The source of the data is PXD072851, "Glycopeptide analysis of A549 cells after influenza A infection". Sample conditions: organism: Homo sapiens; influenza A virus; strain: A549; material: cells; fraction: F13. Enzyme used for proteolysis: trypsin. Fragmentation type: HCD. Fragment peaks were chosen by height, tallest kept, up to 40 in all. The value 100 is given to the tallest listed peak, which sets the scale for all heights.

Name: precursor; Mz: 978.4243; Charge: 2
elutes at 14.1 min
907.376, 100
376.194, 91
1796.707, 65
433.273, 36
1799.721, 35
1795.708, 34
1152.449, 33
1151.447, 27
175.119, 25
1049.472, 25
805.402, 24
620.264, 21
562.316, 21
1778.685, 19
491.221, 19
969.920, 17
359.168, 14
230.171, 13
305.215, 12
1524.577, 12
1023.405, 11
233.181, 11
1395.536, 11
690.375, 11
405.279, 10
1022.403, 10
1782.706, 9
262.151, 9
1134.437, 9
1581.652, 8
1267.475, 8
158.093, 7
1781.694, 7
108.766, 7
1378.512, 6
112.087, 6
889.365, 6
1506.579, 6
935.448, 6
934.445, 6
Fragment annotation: y_1+ +R = 175.119, y_2+ +S = 262.151, y_3+ +N = 376.194, y_4+ +D = 491.221, y_5+ +E = 620.264, y_8+ +GTE = 907.376, y_9+ +D = 1022.403, y_10+ +E = 1151.447, b_1+ +(tmtpro)-Q = 433.273, b_2+ +E = 562.316, b_3+ +Q = 690.375, b_4+ +D = 805.402, b_5+ +E = 934.445, b_6+ +D = 1049.472, y_1-NH3+ = 158.093, y_3-NH3+ = 359.168, y_8-H2O+ = 889.365, a_1+ = 405.279, imm. R-NH3 = 112.087, intact tag = 305.215, b_5+ iso1 = 935.448, y_9+ iso1 = 1023.405, y_10+ iso1 = 1152.449
Sequence: (tmtpro)-QEQDEDGTEEDNSR
Probability correct: 0.99
Lower-ranked matches: none
Modifications: a TMTpro tag on the N-terminus
Elemental formula: C69[13C]7H119N21[15N]2O37
Calculated monoisotopic mass: 1954.8313 Da
From protein: Partitioning defective 3 homolog (PARD3, Q8TEW0)
Precursor neutral mass: 1954.834 Da